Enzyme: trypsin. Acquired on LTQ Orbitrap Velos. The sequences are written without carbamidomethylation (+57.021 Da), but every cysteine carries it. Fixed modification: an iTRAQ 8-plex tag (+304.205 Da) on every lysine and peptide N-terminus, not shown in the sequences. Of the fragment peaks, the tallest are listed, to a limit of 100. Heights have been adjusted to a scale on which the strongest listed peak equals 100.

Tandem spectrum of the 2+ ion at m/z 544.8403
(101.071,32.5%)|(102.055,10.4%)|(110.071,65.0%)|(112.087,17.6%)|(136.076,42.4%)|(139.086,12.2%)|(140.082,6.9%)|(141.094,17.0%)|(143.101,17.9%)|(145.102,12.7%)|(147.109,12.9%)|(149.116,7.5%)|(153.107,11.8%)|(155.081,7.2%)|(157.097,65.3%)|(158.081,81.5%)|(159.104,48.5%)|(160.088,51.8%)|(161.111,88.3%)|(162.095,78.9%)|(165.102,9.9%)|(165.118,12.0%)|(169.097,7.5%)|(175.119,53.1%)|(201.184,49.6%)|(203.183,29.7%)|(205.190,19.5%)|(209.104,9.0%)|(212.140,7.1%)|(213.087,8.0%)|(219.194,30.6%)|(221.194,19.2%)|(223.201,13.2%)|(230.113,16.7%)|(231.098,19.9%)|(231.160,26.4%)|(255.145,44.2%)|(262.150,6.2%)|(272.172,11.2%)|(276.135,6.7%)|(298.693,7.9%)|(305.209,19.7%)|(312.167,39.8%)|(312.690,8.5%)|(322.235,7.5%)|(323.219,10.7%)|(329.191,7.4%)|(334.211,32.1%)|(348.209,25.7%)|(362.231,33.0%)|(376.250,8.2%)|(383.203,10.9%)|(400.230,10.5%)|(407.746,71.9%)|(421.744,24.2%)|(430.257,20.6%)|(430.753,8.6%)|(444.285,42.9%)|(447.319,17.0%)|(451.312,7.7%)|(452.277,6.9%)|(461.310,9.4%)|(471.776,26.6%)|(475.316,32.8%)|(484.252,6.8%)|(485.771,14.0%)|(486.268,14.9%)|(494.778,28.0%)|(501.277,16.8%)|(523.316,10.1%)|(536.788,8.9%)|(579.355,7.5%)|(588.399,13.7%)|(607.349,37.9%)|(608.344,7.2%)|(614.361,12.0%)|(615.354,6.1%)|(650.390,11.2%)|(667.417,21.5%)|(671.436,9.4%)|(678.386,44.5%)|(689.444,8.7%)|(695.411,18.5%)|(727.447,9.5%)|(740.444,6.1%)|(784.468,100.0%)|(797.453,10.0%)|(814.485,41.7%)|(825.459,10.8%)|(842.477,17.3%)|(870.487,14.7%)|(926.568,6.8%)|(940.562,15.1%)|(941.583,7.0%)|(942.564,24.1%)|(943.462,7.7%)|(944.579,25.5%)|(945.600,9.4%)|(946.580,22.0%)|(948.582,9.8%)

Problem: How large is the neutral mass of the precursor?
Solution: 1087.666 Da, which is the difference m/z − 1.00728 multiplied by 2.

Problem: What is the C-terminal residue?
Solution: R = arginine.

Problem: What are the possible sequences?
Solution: GLITAGPR
Assignment confidence: very strong, 99%

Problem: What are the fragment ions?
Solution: Imm-R-NH3 at 112.087 | y1 at 175.119 | y2-NH3 at 255.145 | y2 at 272.172 | y3-NH3 at 312.167 | y3 at 329.191 | b1 at 362.231 | y4-NH3 at 383.203 | y4 at 400.230 | a2 at 447.319 | b2 at 475.316 | y5-NH3 at 484.252 | y5 at 501.277 | b3 at 588.399 | y6 at 614.361 | b4-H2O at 671.436 | b4 at 689.444 | y7 at 727.447